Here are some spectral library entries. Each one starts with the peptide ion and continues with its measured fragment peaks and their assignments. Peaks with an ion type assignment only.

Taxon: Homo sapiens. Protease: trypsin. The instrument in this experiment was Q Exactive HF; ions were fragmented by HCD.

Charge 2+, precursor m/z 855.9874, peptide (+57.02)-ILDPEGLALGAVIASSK
(1427.773,25) "y15"
(1312.748,54) "y14"
(1215.684,6) "y13"
(1086.653,14) "y12"
(1036.560,4) "b10"
(1029.631,2) "y11"
(916.548,21) "y10"
(866.467,5) "b8"
(845.509,18) "y9"
(732.425,28) "y8"
(675.404,5) "y7"
(656.881,5) "y14^2+"
(604.365,8) "y6"
(581.329,7) "int(PEGLAL)"
(505.299,10) "y5"
(468.243,9) "int(PEGLA)"
(399.223,34) "b3"
(397.208,6) "int(PEGL)"
(392.214,10) "y4"
(342.129,3) "int(DPE)"
(341.217,5) "int(LGAV)"
(321.175,7) "y3"
(284.197,15) "b2"
(284.123,9) "int(PEG)"
(256.202,65) "a2"
(234.145,2) "y2"
(228.134,3) "int(GAV)"
(227.102,8) "int(PE)"
(199.108,5) "int(PE-CO)"
(171.112,2) "b1"
(147.113,3) "y1"
(143.118,100) "a1"
(129.103,6) "y1-H2O"
Est. probability: 0.85

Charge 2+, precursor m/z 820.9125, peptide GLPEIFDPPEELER
(1373.667,2) "y11"
(1244.614,5) "y10"
(1131.532,9) "y9"
(984.463,6) "y8"
(869.435,100) "b8"
(852.410,4) "y7-NH3"
(851.426,2) "b8-H2O"
(772.381,6) "b7"
(735.861,2) "y12^2+"
(695.321,2) "int(PPEELE)"
(675.330,1) "y5"
(602.282,11) "int(PEIFD)"
(546.289,2) "y4"
(510.293,2) "b5"
(487.259,2) "int(PEIF)"
(482.298,4) "a5"
(453.198,1) "int(PPEE)"
(435.224,3) "y7^2+"
(417.245,2) "y3"
(397.208,4) "b4"
(376.186,1) "int(IFD)"
(369.213,1) "a4"
(340.187,12) "int(LPE)"
(304.160,2) "y2"
(227.102,30) "int(PE)"
(199.108,9) "int(PE-CO)"
(175.119,4) "y1"
(143.118,3) "a2"
(120.081,1) "imm. F"
Est. probability: 0.99